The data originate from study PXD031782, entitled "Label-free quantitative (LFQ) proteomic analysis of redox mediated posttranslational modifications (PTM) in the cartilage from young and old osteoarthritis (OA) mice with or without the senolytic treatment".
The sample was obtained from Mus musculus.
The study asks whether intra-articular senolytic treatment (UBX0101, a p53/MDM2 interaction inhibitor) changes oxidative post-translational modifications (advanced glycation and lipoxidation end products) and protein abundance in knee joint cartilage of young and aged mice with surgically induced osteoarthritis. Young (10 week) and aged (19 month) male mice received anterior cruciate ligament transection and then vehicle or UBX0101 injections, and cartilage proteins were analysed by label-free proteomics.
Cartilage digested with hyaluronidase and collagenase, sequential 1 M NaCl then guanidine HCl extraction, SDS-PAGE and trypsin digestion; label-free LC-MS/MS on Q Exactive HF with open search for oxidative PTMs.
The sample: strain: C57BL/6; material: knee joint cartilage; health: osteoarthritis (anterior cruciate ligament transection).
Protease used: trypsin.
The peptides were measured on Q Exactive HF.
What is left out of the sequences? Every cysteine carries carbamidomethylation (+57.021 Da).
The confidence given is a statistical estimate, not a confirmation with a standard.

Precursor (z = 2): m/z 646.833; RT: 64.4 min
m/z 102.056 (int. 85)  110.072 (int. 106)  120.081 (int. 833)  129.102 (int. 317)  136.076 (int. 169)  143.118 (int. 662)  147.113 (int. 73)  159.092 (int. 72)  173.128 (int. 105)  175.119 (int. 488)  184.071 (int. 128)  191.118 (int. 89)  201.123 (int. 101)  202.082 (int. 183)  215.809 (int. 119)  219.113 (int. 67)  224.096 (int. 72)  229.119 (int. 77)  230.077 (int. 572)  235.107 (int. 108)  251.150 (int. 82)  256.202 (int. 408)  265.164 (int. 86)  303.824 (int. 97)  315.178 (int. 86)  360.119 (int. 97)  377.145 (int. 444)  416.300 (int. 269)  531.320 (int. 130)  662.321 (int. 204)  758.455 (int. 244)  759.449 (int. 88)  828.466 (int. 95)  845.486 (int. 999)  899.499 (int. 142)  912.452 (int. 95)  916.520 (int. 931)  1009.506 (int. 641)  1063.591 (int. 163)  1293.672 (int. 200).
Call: NDFASLNDLKR - confident
Chemical formula: C55H89N17O19 | Calculated mass: 1291.6521 Da | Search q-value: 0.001 | Organism: Mus musculus | Neutral mass: 1291.651 Da
Identified fragments: 845.486 -> y7, 916.520 -> y8, 120.081 -> F immonium, 230.077 -> b2, 175.119 -> y1, 377.145 -> b3, 416.300 -> y3, 758.455 -> y6, 202.082 -> a2, 1063.591 -> y9, 899.499 -> y8-NH3, 531.320 -> y4, 173.128 -> internal SL-CO, 201.123 -> internal SL, 360.119 -> b3-NH3, 828.466 -> y7-NH3, 191.118 -> internal FA-CO, 229.119 -> internal DL, 219.113 -> internal FA